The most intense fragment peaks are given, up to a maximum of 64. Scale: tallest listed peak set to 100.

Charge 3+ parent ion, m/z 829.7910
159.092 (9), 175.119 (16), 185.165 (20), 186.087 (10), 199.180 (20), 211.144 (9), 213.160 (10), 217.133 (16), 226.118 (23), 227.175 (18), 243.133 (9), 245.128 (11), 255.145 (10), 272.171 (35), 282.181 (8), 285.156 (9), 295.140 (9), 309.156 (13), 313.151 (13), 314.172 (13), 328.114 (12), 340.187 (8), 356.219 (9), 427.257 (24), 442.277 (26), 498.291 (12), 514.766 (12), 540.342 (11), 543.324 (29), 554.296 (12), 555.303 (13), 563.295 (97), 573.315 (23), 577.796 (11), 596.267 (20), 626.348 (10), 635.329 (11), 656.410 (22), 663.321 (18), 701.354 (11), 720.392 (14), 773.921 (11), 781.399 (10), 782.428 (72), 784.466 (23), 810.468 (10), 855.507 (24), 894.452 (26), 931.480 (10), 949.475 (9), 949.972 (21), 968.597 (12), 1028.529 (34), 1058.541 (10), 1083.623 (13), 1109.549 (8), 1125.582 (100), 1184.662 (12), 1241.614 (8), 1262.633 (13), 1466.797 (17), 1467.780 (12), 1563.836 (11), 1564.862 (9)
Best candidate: LLEAIAGAANPPNATDLAQLTGLPR
Assignment confidence: 99%
Mods: none | Elemental formula: C109H183N31O35 | Bond coverage: 17 of 24 | Protein: Transcriptional regulator, IclR family (SPOA0268, Q5LKW1) | Protein's organism: Ruegeria pomeroyi | Stretches of unproven order: A6-A9, P12-A14, G22-L23
Fragment matches:
* 175.119 = y1
* 199.180 = a2
* 227.175 = b2
* 255.145 = y2-17
* 272.171 = y2
* 309.156 = int NPP
* 314.172 = int LEA
* 356.219 = b3
* 427.257 = b4
* 442.277 = y4
* 540.342 = b5
* 543.324 = y5
* 596.267 = int PPNATD
* 656.410 = y6
* 773.921 = y15-17^2
* 782.428 = y15^2
* 784.466 = y7
* 810.468 = b9
* 855.507 = y8
* 968.597 = y9
* 1083.623 = y10
* 1184.662 = y11
* 1466.797 = y14
* 1563.836 = y15
Probably co-isolated: FPQSIQPLEWHPPGPGFPPGFR (3+, m/z 830.09): b2 245.128, y5 573.315, y9 931.480, y10 1028.529, y11 1125.582

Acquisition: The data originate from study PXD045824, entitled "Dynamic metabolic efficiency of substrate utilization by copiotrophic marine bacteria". The study covers Alteromonas macleodii and Ruegeria pomeroyi DSS-3. Digestion of the proteins employed trypsin. The mass spectrometer used for acquisition was Orbitrap Fusion.